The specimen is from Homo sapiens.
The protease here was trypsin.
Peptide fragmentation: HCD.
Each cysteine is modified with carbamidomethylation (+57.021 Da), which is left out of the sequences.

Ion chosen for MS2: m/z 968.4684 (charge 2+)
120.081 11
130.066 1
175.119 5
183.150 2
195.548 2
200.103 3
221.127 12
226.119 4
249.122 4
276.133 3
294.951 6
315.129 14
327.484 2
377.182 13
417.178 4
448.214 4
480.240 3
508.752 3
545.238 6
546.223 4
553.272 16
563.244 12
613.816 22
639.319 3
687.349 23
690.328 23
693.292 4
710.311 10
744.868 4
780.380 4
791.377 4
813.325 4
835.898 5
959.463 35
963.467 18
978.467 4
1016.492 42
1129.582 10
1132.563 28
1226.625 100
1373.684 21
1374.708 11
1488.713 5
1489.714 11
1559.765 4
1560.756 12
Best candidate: TFQADFPLGPATHGGTYR (confidence 0.99)
Chemical formula: C88H126N24O26; Calculated monoisotopic mass: 1934.9275 Da; Error: -2.7 ppm; Share of listed intensity explained: 80%; Backbone bonds with an ion: 12 of 17; Neutral mass: 1934.922 Da; Stretches of unproven order: T1-F2, P10-A11, G14-Y17
Ion assignments:
mz,ion
120.081,Imm-F
175.119,y1
200.103,int(QA)
221.127,a2
226.119,int(GPA)
249.122,b2
276.133,int(FQ)
315.129,int(QAD)
377.182,b3
448.214,b4
480.240,y9++
508.752,y10++
545.238,b5-H2O
546.223,b5-NH3
553.272,y5
563.244,b5
613.816,y12++
687.349,y13++
690.328,y6
693.292,b6-NH3
710.311,b6
744.868,y14++
780.380,y15++
791.377,y7
835.898,y16-NH3++
959.463,y9
1016.492,y10
1129.582,y11
1226.625,y12
1373.684,y13
1488.713,y14
1559.765,y15